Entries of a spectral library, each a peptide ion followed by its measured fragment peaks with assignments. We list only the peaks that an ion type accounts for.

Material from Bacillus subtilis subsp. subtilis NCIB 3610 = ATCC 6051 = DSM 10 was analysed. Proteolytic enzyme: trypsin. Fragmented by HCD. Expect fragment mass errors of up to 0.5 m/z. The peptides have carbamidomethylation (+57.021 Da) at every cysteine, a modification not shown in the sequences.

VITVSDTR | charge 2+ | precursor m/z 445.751
213.2  24.2 (b(2))
259.0  4.2 (y(2)-NH3)
276.2  57.1 (y(2))
296.2  5.7 (b(3)-H2O)
314.2  5.7 (b(3))
391.2  2.8 (y(3))
395.2  2.3 (b(4)-H2O)
478.1  18.7 (y(4))
479.1  2.6 (y(4) iso1)
577.2  14.6 (y(5))
578.1  2.5 (y(5) iso1)
660.3  2.3 (y(6)-H2O)
661.2  2.9 (y(6)-NH3)
678.2  100.0 (y(6))
679.1  25.4 (y(6) iso1)
773.3  2.1 (y(7)-H2O)
791.3  7.2 (y(7))
Confidence: 0.99

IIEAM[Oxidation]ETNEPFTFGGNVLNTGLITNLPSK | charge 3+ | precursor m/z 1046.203
216.1  21.8 (y(2)-H2O)
227.1  20.0 (b(2))
234.1  16.8 (y(2))
313.2  11.0 (y(3)-H2O)
314.1  12.0 (y(3)-NH3)
328.2  43.8 (a(3))
331.2  100.0 (y(3))
356.3  17.3 (b(3))
427.3  19.2 (b(4))
444.4  32.5 (y(4))
558.1  37.4 (y(5))
574.1  12.3 (b(5))
659.3  54.5 (y(6))
660.3  22.6 (y(6) iso1)
703.3  13.8 (b(6))
772.4  31.8 (y(7))
885.5  10.9 (y(8))
918.4  12.9 (b(8))
934.3  19.7 (b(17)^2)
942.5  29.9 (y(9))
943.5  20.1 (y(9) iso1)
1043.5  21.1 (y(10))
1157.7  37.2 (y(11))
1158.6  16.7 (y(11) iso1)
Confidence: 0.99

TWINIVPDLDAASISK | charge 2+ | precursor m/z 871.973
260.1  49.3 (a(2))
288.2  78.9 (b(2))
401.1  16.8 (b(3))
434.1  12.2 (y(4))
497.3  14.9 (b(4)-H2O)
498.2  17.2 (b(4)-NH3)
515.2  29.3 (b(4))
576.3  18.6 (y(6))
628.3  22.7 (b(5))
691.2  13.6 (y(7))
804.3  11.7 (y(8))
919.4  17.4 (y(9))
1016.4  100.0 (y(10))
1017.5  31.9 (y(10) iso1)
1115.6  50.5 (y(11))
1116.6  11.3 (y(11) iso1)
Confidence: 0.99